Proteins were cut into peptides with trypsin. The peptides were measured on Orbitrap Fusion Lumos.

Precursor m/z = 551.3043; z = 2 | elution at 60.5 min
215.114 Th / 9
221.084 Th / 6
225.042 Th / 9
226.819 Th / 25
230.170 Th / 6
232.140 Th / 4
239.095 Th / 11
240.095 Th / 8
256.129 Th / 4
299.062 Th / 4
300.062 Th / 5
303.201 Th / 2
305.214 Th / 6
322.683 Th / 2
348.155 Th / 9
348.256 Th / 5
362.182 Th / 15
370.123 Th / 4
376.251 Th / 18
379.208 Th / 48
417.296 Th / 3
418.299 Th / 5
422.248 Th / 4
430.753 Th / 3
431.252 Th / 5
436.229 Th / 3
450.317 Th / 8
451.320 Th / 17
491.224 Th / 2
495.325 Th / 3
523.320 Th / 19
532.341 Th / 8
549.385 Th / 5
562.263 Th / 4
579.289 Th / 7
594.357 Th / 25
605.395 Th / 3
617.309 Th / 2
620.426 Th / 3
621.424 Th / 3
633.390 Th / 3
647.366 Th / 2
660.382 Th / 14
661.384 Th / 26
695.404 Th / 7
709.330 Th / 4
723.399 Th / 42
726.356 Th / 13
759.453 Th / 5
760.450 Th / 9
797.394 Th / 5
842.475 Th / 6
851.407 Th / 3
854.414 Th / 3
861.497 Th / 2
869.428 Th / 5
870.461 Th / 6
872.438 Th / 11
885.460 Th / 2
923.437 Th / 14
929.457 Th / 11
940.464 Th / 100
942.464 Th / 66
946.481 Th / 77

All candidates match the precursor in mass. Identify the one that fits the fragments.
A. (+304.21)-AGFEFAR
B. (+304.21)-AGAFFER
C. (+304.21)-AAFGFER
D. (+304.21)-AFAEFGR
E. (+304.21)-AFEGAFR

(+304.21)-AFAEFGR, choice D. b and y ions that find a matching peak: 2 for A, 2 for B, 3 for C, 9 for D and 4 for E.

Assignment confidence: 99%
What each peak is:
215.114 → y2-NH3+
232.140 → y2+
305.214 → tag ion
348.155 → internal FAE
348.256 → a1+
362.182 → y3-NH3+
376.251 → b1+
379.208 → y3+
491.224 → y4-NH3+
495.325 → a2+
523.320 → b2+
562.263 → y5-NH3+
579.289 → y5+
594.357 → b3+
695.404 → a4+
709.330 → y6-NH3+
723.399 → b4+
726.356 → y6+
842.475 → a5+
870.461 → b5+